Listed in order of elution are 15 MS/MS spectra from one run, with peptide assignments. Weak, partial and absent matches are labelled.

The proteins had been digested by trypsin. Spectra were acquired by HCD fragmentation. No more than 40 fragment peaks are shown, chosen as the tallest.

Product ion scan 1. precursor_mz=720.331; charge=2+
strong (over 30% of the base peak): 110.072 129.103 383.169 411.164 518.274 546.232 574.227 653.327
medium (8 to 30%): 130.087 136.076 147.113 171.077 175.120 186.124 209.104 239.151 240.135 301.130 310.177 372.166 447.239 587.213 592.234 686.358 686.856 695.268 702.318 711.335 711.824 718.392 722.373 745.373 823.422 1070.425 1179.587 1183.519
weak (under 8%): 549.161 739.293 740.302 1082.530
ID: QKLDENDESYAK (strong)
Cleavages seen: 3 of 11
Peak labels: 129.103 (y1-18), 130.087 (y1-17), 136.076 (immonium Y), 147.113 (y1), 239.151 (b2-18), 240.135 (b2-17), 711.335 (p-18(2+)), 711.824 (p-17(2+)), 1070.425 (y9), 1183.519 (y10)

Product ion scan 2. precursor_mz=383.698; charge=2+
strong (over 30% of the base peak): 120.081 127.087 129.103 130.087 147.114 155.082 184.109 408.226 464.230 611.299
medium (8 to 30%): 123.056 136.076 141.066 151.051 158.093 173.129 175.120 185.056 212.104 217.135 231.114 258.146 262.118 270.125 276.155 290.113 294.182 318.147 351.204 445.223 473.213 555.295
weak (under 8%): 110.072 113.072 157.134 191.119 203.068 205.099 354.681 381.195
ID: GT(-h2o)AFGGFK (strong)
Cleavages seen: 6 of 7
Peak labels: 113.072 (a2), 120.081 (immonium F), 123.056 (b2-18), 127.087 (int(T(-h2o)A-28)), 129.103 (y1-18), 130.087 (y1-17), 141.066 (b2), 147.114 (y1), 155.082 (int(T(-h2o)A)), 184.109 (a3), 205.099 (int(FG)), 212.104 (b3), 262.118 (int(FGG)), 294.182 (y2), 351.204 (y3), 408.226 (y4), 445.223 (a6), 473.213 (b6), 555.295 (y5)

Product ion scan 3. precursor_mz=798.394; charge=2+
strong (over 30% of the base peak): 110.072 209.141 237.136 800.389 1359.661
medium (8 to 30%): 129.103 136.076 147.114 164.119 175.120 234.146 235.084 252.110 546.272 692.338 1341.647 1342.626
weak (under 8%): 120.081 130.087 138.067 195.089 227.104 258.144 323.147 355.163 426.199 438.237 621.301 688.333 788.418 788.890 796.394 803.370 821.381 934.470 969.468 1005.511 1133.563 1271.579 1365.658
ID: HVPEGAALEAGW(ox)NTK (moderate)
Peak labels: 110.072 (immonium H), 129.103 (y1-18), 130.087 (y1-17), 147.114 (y1), 209.141 (a2), 227.104 (int(PE)), 237.136 (b2), 355.163 (int(PEGA)), 426.199 (int(PEGAA)), 546.272 (y4-18), 621.301 (y5), 692.338 (y6), 803.370 (y7-18), 821.381 (y7), 934.470 (y8), 1005.511 (y9), 1133.563 (y11), 1341.647 (y13-18), 1342.626 (y13-17), 1359.661 (y13)

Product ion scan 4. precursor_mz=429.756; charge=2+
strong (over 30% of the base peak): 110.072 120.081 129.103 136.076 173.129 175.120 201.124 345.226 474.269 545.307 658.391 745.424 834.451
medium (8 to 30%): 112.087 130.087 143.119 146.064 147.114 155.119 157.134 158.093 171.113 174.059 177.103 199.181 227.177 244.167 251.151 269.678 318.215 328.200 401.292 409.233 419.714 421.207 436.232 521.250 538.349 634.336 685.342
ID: LSLAEGIR (strong) or LSAIEGLR (very weak)
More than one peptide fits the precursor and some of the fragments.
Cleavages seen: 6 of 7
Peak labels, assuming the first: 112.087 (immonium R-17), 143.119 (int(GI-28)), 158.093 (y1-17), 171.113 (int(GI)), 173.129 (a2), 175.120 (y1), 201.124 (b2), 328.200 (y3-17), 345.226 (y3), 474.269 (y4), 545.307 (y5), 658.391 (y6), 745.424 (y7)

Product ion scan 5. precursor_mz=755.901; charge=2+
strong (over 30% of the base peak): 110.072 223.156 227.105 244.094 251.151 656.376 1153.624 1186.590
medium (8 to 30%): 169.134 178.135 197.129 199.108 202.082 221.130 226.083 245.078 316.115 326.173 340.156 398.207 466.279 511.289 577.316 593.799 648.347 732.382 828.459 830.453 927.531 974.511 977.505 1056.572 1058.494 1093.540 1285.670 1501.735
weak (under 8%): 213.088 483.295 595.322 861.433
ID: ENLPEVATPNQVAK at M+1 (strong)
Cleavages seen: 6 of 13
Peak labels: 226.083 (b2-18), 244.094 (b2), 326.173 (int(PEV)), 577.316 (y11(2+)), 656.376 (y6), 828.459 (y8), 927.531 (y9), 1056.572 (y10), 1153.624 (y11)

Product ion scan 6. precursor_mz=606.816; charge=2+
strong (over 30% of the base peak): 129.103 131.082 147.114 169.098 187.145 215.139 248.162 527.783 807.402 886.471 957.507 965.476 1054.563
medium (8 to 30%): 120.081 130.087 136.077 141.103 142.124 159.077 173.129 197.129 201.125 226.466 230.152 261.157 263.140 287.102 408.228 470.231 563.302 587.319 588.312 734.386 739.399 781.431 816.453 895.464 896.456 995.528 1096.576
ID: SAPAFIQLDTK with a sodium ion in place of a proton (+21.982 Da) (unlocalised) (strong)
Peak labels: 120.081 (immonium F), 129.103 (y1-18), 130.087 (y1-17), 131.082 (a2), 141.103 (int(AP-28)), 147.114 (y1), 159.077 (b2), 169.098 (int(AP)), 230.152 (y2-18), 248.162 (y2), 527.783 (y9(2+)), 563.302 (y10(2+)), 587.319 (b6), 739.399 (y6), 886.471 (y7), 957.507 (y8), 965.476 (b9), 1054.563 (y9)

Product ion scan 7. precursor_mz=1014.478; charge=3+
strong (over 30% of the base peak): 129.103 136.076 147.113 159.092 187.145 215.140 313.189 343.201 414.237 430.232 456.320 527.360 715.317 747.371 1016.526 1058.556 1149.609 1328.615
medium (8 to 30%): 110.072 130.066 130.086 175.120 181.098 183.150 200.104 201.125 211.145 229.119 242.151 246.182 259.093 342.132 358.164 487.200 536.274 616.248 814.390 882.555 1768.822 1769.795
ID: EVEEEVVEENPSAAADDEDTGAQVAPIVK at M+1 (strong)
Cleavages seen: 11 of 28
Peak labels: 129.103 (y1-18), 130.086 (y1-17), 147.113 (y1), 201.125 (a2), 229.119 (b2), 246.182 (y2), 358.164 (b3), 456.320 (y4), 487.200 (b4), 527.360 (y5), 616.248 (b5), 715.317 (b6), 814.390 (b7), 882.555 (y9)

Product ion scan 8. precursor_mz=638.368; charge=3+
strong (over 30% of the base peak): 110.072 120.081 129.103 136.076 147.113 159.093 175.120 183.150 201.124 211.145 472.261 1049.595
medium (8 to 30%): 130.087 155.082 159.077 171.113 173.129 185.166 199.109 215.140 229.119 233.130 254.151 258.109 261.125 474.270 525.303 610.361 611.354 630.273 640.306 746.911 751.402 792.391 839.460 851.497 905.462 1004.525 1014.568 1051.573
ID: TPIVAQPGVPLEVHIWR at M+1 (moderate)
Peak labels: 110.072 (immonium H), 159.093 (immonium W), 171.113 (a2), 175.120 (y1), 199.109 (b2), 254.151 (int(PGV)), 525.303 (y8(2+)), 610.361 (b6), 839.460 (y6), 1049.595 (y8)

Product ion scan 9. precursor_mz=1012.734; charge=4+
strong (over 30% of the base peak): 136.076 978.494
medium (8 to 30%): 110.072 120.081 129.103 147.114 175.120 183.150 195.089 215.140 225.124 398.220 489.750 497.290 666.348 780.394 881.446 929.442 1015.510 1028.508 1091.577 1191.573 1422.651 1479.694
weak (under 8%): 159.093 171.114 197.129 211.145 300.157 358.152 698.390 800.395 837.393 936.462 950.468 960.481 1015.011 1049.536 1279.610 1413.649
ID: no reliable match

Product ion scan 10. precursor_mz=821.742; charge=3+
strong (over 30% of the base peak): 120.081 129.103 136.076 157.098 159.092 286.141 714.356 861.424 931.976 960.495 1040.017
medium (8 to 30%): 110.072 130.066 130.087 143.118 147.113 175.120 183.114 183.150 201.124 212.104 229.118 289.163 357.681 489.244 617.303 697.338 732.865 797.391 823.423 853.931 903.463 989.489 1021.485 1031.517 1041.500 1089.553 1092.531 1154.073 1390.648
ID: GVEVTDGVIEAPNSIVFPQAENR + a sodium ion in place of a proton (+21.982 Da) (site open) (strong)
Peak labels: 120.081 (immonium F), 129.103 (a2), 157.098 (b2), 175.120 (y1), 183.114 (int(VT-18)), 201.124 (int(VT)), 212.104 (int(PN)), 229.118 (int(VE)), 286.141 (b3), 289.163 (y2), 357.681 (y6(2+)), 489.244 (y4), 617.303 (y5), 714.356 (y6), 797.391 (y14(2+)), 853.931 (y15(2+)), 861.424 (y7), 903.463 (y16(2+)), 931.976 (y17(2+)), 960.495 (y8), 989.489 (y18(2+)), 1021.485 (b10), 1040.017 (y19(2+)), 1089.553 (y20(2+)), 1092.531 (b11), 1154.073 (y21(2+)), 1390.648 (b14)

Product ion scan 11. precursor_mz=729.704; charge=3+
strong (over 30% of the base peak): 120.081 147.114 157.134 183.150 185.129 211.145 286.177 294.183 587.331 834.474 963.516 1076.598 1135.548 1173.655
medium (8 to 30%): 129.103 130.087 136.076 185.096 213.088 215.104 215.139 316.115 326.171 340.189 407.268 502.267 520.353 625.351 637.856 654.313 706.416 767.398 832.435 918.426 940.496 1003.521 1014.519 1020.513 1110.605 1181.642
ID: VDEALGFMAAAGLTVDHPIMK at M+1 (strong)
Cleavages seen: 6 of 20
Peak labels: 120.081 (immonium F), 129.103 (y1-18), 130.087 (y1-17), 147.114 (y1), 215.104 (b2), 625.351 (y5), 940.496 (y8), 1020.513 (b20(2+)), 1110.605 (y10), 1181.642 (y11)

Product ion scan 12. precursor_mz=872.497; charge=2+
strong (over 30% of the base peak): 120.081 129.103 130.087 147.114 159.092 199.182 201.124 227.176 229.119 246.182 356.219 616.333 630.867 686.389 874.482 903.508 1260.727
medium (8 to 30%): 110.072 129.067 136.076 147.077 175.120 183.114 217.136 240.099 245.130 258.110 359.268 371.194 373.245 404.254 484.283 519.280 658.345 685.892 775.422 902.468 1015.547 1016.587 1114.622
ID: LLEQPFIKDDSVLVK (very strong)
Cleavages seen: 7 of 14
Peak labels: 120.081 (immonium F), 129.103 (y1-18), 130.087 (y1-17), 147.114 (y1), 199.182 (a2), 217.136 (int(PF-28)), 227.176 (b2), 240.099 (int(EQ-18)), 245.130 (int(PF)), 246.182 (y2), 258.110 (int(EQ)), 356.219 (b3), 359.268 (y3), 371.194 (int(LEQ)), 484.283 (b4), 630.867 (y11(2+)), 685.892 (y12-18(2+)), 686.389 (y12-17(2+)), 775.422 (y7), 1260.727 (y11)

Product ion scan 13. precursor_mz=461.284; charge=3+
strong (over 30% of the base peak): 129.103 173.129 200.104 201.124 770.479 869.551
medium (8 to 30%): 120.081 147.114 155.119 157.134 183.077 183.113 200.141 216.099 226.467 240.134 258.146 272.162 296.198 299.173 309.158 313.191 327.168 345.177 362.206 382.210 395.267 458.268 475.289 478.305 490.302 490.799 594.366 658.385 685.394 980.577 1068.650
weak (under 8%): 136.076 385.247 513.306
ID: LSIAQVLT(-h2o)VISQK (strong)
Cleavages seen: 8 of 12
Peak labels: 129.103 (y1-18), 147.114 (y1), 173.129 (a2), 183.113 (b2-18), 200.104 (int(AQ)), 201.124 (b2), 216.099 (int(SQ)), 258.146 (y2-17), 272.162 (int(SIA)), 296.198 (b3-18), 299.173 (int(AQV)), 313.191 (int(IAQ)), 345.177 (y3-17), 362.206 (y3), 385.247 (b4), 395.267 (int(VLT(-h2o)V)), 458.268 (y4-17), 475.289 (y4), 490.302 (y9-18(2+)), 490.799 (y9-17(2+)), 513.306 (b5), 594.366 (b6-18), 770.479 (y7), 869.551 (y8), 980.577 (y9-17), 1068.650 (y10)

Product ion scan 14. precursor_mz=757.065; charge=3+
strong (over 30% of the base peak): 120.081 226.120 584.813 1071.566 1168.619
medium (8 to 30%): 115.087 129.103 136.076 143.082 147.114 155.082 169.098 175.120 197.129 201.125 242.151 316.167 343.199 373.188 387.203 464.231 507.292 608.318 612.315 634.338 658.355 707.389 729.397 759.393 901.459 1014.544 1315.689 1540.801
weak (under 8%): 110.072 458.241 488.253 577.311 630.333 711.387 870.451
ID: AAVTPAFAPQFPGLN(-nh3)GLGISMAR (moderate)
Peak labels: 115.087 (a2), 120.081 (immonium F), 143.082 (b2), 155.082 (int(PG)), 169.098 (int(PA)), 175.120 (y1), 201.125 (int(VT)), 226.120 (int(PQ)), 242.151 (b3), 316.167 (int(PAF)), 343.199 (b4), 373.188 (int(PQF)), 387.203 (int(PAFA)), 464.231 (y4), 577.311 (y5), 584.813 (y12(2+)), 612.315 (int(PAFAPQ)), 634.338 (y6), 658.355 (b7), 711.387 (b8-18), 729.397 (b8), 901.459 (y9), 1014.544 (y10), 1071.566 (y11), 1168.619 (y12), 1315.689 (y13), 1540.801 (y15)

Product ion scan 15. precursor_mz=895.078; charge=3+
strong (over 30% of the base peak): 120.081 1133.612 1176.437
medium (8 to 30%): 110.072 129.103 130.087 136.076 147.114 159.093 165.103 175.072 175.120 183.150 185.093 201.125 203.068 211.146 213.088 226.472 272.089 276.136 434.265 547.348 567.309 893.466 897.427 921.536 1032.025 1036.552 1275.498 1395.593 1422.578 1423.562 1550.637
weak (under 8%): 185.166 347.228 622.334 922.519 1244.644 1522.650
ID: DSSSDEGFTLDVFQPDSTSVLSSIK plus a sodium ion in place of a proton (+21.982 Da), site not determined (strong)
Peak labels: 120.081 (immonium F), 129.103 (y1-18), 130.087 (y1-17), 147.114 (y1), 175.072 (a2), 185.093 (int(PD-28)), 201.125 (int(LS)), 203.068 (b2), 213.088 (int(PD)), 272.089 (b3-18), 276.136 (int(FQ)), 347.228 (y3), 434.265 (y4), 547.348 (y5), 567.309 (y11(2+)), 622.334 (y12-18(2+)), 921.536 (y9), 1032.025 (y19(2+)), 1036.552 (y10), 1133.612 (y11), 1176.437 (b11), 1244.644 (y12-17), 1275.498 (b12), 1422.578 (b13), 1522.650 (a14), 1550.637 (b14)